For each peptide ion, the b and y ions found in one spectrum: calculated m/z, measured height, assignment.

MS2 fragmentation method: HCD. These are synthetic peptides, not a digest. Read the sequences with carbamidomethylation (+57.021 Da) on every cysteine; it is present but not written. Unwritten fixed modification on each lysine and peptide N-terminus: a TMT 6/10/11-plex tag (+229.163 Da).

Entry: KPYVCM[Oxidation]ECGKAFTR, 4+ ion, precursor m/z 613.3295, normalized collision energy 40
1. 175.119 6587 [y1+]
2. 276.167 732 [y2+]
3. 294.218 10000 [b1++]
4. 342.744 975 [b2++]
5. 423.235 732 [y3+]
6. 424.276 6709 [b3++]
7. 426.269 244 [y5++]
8. 454.779 1342 [y6++]
9. 473.810 5732 [b4++]
10. 494.272 1464 [y4+]
11. 534.795 3293 [y7++]
12. 553.825 4268 [b5++]
13. 587.428 4268 [b1+]
14. 599.316 1708 [y8++]
15. 627.343 854 [b6++]
16. 653.015 244 [b10+++]
17. 676.694 366 [b11+++]
18. 691.864 244 [b7++]
19. 725.717 122 [b12+++]
20. 752.849 366 [y10++]
21. 759.400 366 [b13+++]
22. 771.880 610 [b8++]
23. 847.544 732 [b3+]
24. 908.552 732 [y6+]
25. 932.441 488 [y13++]
26. 946.613 610 [b4+]
27. 1068.582 975 [y7+]
28. 1197.625 488 [y8+]

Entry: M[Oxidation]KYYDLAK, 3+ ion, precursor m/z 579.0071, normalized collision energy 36
1. 367.735 700 [b2++]
2. 376.276 4800 [y1+]
3. 377.206 600 [b1+]
4. 447.313 4700 [y2+]
5. 449.267 800 [b3++]
6. 530.799 700 [b4++]
7. 560.397 10000 [y3+]
8. 588.312 3601 [b5++]
9. 644.854 400 [b6++]
10. 675.424 3501 [y4+]
11. 679.908 3601 [y7++]
12. 838.487 1801 [y5+]
13. 1001.551 1300 [y6+]
14. 1175.617 100 [b5+]

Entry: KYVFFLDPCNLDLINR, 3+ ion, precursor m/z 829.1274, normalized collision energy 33
1. 175.119 370 [y1+]
2. 289.162 247 [y2+]
3. 294.218 123 [b1++]
4. 375.749 617 [b2++]
5. 402.246 247 [y3+]
6. 425.284 1852 [b3++]
7. 498.818 2469 [b4++]
8. 515.330 1605 [y4+]
9. 557.787 1605 [y9++]
10. 572.352 3086 [b5++]
11. 587.428 123 [b1+]
12. 615.301 123 [y10++]
13. 628.894 1852 [b6++]
14. 630.357 617 [y5+]
15. 686.407 10000 [b7++]
16. 743.441 247 [y6+]
17. 750.491 123 [b2+]
18. 814.949 247 [b9++]
19. 849.560 247 [b3+]
20. 857.484 617 [y7+]
21. 871.971 247 [b10++]
22. 928.513 123 [b11++]
23. 986.026 617 [b12++]
24. 996.628 370 [b4+]
25. 1017.515 370 [y8+]
26. 1042.568 123 [b13++]
27. 1114.567 4814 [y9+]
28. 1143.697 370 [b5+]
29. 1229.594 864 [y10+]
30. 1256.781 123 [b6+]
31. 1342.678 247 [y11+]
32. 1371.808 741 [b7+]

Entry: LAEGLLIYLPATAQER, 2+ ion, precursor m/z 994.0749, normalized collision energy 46
1. 175.119 6499 [y1+]
2. 304.162 1000 [y2+]
3. 343.254 10000 [b1+]
4. 414.291 5000 [b2+]
5. 432.220 700 [y3+]
6. 503.257 1200 [y4+]
7. 543.334 4199 [b3+]
8. 600.355 7100 [b4+]
9. 604.305 500 [y5+]
10. 675.342 300 [y6+]
11. 713.440 6401 [b5+]
12. 772.395 1899 [y7+]
13. 826.524 4800 [b6+]
14. 885.479 500 [y8+]
15. 939.608 1600 [b7+]
16. 1048.542 700 [y9+]
17. 1102.671 400 [b8+]
18. 1161.626 400 [y10+]
19. 1274.710 200 [y11+]

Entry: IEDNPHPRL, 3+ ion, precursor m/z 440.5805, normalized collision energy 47
1. 261.661 676 [y4++]
2. 288.203 1216 [y2+]
3. 343.254 5000 [b1+]
4. 385.256 10000 [y3+]
5. 472.297 3784 [b2+]
6. 522.315 1892 [y4+]
7. 587.324 10000 [b3+]
8. 619.367 1081 [y5+]
9. 701.367 2162 [b4+]
10. 733.410 135 [y6+]

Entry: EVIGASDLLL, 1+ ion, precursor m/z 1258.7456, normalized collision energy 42
1. 359.213 10000 [b1+]
2. 458.281 5000 [b2+]
3. 571.365 1500 [b3+]
4. 628.387 1700 [b4+]
5. 699.424 500 [b5+]
6. 786.456 200 [b6+]
7. 901.483 1300 [b7+]

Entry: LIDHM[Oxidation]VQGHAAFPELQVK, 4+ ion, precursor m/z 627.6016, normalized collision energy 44
1. 302.205 100 [y3++]
2. 343.254 2000 [b1+]
3. 354.716 2800 [b4++]
4. 376.276 10000 [y1+]
5. 426.227 1200 [b9+++]
6. 428.233 3201 [b5++]
7. 449.906 600 [b10+++]
8. 456.338 1100 [b2+]
9. 473.585 300 [b11+++]
10. 475.344 6602 [y2+]
11. 477.768 700 [b6++]
12. 541.797 1000 [b7++]
13. 570.308 1500 [b8++]
14. 571.365 5298 [b3+]
15. 603.403 2400 [y3+]
16. 638.837 1899 [b9++]
17. 674.356 1400 [b10++]
18. 708.424 2000 [b4+]
19. 709.874 900 [b11++]
20. 716.487 1000 [y4+]
21. 783.408 200 [b12++]
22. 845.529 400 [y5+]
23. 855.460 900 [b5+]
24. 942.582 400 [y6+]
25. 954.528 500 [b6+]
26. 1082.587 500 [b7+]
27. 1139.608 500 [b8+]

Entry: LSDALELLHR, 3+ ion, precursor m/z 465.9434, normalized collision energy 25
1. 156.593 200 [y2++]
2. 175.119 1300 [y1+]
3. 213.135 600 [y3++]
4. 269.677 1400 [y4++]
5. 312.178 3101 [y2+]
6. 334.198 1300 [y5++]
7. 343.254 100 [b1+]
8. 390.740 1100 [y6++]
9. 425.262 5200 [y3+]
10. 426.259 2000 [y7++]
11. 538.346 5601 [y4+]
12. 545.313 3101 [b3+]
13. 611.356 400 [b9++]
14. 616.350 10000 [b4+]
15. 667.389 5498 [y5+]
16. 729.434 3701 [b5+]
17. 780.473 400 [y6+]
18. 858.477 2900 [b6+]
19. 971.561 500 [b7+]
20. 1084.645 200 [b8+]

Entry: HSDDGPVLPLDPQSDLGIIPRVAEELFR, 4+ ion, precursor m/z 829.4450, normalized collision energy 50
1. 175.119 3601 [y1+]
2. 184.118 500 [b1++]
3. 227.634 300 [b2++]
4. 285.148 1000 [b3++]
5. 322.187 600 [y2+]
6. 342.661 900 [b4++]
7. 367.229 3899 [b1+]
8. 371.172 3301 [b5++]
9. 419.698 4099 [b6++]
10. 435.271 1400 [y3+]
11. 454.261 1200 [b2+]
12. 469.232 100 [b7++]
13. 558.812 600 [y9++]
14. 564.314 1100 [y4+]
15. 569.288 2700 [b3+]
16. 615.354 200 [y10++]
17. 671.896 100 [y11++]
18. 684.315 5698 [b4+]
19. 693.357 400 [y5+]
20. 700.406 300 [y12++]
21. 741.336 10000 [b5+]
22. 756.948 1700 [y13++]
23. 764.394 600 [y6+]
24. 814.462 200 [y14++]
25. 838.389 1100 [b6+]
26. 857.978 300 [y15++]
27. 863.462 700 [y7+]
28. 922.007 100 [y16++]
29. 937.458 1400 [b7+]
30. 970.534 1000 [y17++]
31. 1116.616 200 [y9+]